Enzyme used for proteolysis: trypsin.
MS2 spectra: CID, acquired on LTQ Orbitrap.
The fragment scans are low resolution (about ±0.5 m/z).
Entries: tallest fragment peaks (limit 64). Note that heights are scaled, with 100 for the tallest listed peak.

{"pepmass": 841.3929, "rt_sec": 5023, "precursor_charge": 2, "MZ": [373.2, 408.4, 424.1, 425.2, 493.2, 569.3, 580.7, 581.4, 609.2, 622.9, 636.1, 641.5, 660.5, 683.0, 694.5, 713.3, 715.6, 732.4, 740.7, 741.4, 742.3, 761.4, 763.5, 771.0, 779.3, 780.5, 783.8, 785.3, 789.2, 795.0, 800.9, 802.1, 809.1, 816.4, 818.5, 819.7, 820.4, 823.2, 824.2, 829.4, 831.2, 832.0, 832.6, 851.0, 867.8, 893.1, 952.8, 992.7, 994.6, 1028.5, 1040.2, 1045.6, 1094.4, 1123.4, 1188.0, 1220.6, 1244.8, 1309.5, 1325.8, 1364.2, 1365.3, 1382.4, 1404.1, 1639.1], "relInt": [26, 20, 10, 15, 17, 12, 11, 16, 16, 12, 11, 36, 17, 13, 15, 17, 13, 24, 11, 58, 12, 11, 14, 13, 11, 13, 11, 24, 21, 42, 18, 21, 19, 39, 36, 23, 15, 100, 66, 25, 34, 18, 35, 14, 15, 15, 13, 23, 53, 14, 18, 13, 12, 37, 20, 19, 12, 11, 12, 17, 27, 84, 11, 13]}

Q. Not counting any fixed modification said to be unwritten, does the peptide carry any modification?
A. Nope.

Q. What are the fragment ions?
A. y3 = 373.2, y13^2 = 741.4, b8 = 789.2, p-H2O^2 = 832.6, y8 = 994.6, y9 = 1123.4, b12 = 1309.5, y12 = 1382.4

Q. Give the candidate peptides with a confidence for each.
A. EAVGSDETDEEFLLK (99%)

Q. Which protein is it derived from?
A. Aldehyde ferredoxin oxidoreductase (CPZ25_002030, A0A4P9C438), residues 512 to 526.

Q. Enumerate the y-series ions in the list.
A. y3, y8, y9, y12 and y13.